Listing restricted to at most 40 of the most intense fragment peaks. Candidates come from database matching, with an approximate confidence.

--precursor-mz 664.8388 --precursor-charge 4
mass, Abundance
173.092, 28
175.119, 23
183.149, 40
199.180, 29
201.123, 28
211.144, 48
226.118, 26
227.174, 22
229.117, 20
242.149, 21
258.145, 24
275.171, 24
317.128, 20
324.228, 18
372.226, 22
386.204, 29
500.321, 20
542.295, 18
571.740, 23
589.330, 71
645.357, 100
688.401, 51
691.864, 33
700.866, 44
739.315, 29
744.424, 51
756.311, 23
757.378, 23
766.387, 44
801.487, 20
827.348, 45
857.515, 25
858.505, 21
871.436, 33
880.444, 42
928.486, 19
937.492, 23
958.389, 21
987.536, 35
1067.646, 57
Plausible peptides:
* APQDTDAGAMTTANMLPLIVGAIEQK, 90%
Modified residues: none | Elemental formula: C113H190N30O39S2 | Calculated monoisotopic mass: 2655.3248 Da | Mass error: +0.5 ppm | Source protein: HemY domain protein (SPO3851, Q5LLS0) | Precursor neutral mass: 2655.326 Da
Matched peaks: y2 275.171 | y6 645.357 | y7 744.424 | y8 857.515 | y10 1067.646 | b8 756.311 | b9 827.348 | b10 958.389 | y2-NH3 258.145 | y3-H2O 386.204 | int GAI 242.149 | int LPL 324.228
Further peaks fit a co-eluting peptide: VGC[Carbamidomethyl]AADVYAVDALVTAIER/3 at m/z 665.01, with y1 175.119 | b3 317.128 | y5 589.330 | y6 688.401 | y7 801.487

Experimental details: The study covers Alteromonas macleodii and Ruegeria pomeroyi DSS-3. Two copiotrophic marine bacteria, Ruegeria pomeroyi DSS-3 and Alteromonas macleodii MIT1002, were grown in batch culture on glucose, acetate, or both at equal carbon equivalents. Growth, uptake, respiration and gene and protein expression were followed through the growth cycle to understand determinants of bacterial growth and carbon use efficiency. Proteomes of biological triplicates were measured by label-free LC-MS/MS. The sample: strain: DSS-3; material: cells; medium: glucose + acetate. Peptides were produced with trypsin as the protease. Instrument: Orbitrap Fusion.